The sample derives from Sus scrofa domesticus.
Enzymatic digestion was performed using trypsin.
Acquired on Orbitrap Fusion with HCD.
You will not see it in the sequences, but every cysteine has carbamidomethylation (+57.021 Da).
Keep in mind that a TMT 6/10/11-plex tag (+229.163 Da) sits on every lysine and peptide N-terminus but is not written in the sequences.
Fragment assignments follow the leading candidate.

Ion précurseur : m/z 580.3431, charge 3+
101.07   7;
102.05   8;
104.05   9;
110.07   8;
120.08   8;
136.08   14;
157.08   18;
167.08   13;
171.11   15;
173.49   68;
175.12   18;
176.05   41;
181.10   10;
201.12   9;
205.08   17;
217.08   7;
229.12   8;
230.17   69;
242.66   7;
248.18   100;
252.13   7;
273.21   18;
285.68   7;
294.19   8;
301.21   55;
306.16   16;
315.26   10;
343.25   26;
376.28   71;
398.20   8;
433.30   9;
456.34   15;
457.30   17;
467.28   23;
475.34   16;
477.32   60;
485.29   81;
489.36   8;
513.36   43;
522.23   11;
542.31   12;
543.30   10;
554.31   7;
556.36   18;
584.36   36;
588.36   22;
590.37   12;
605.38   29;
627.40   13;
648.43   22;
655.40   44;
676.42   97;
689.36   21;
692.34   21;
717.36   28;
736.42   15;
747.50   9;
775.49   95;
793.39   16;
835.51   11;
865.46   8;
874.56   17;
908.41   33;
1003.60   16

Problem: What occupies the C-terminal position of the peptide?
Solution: That is lysine (K).

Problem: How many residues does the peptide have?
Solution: 11 residues long.

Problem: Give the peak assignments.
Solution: 101.07 immonium Q, 102.05 immonium E, 104.05 immonium M, 136.08 immonium Y, 230.17 whole tag, 294.19 y3-H2O(2+), 315.26 a1, 343.25 b1, 376.28 y1, 456.34 b2, 477.32 y2, 513.36 b3, 588.36 y3-NH3, 605.38 y3, 648.43 a4, 676.42 b4, 736.42 y4, 747.50 a5, 775.49 b5, 865.46 y5, 874.56 b6, 1003.60 b7

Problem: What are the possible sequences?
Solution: IIGYVVEMQTK (99%)

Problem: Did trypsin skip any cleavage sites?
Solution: The peptide contains none.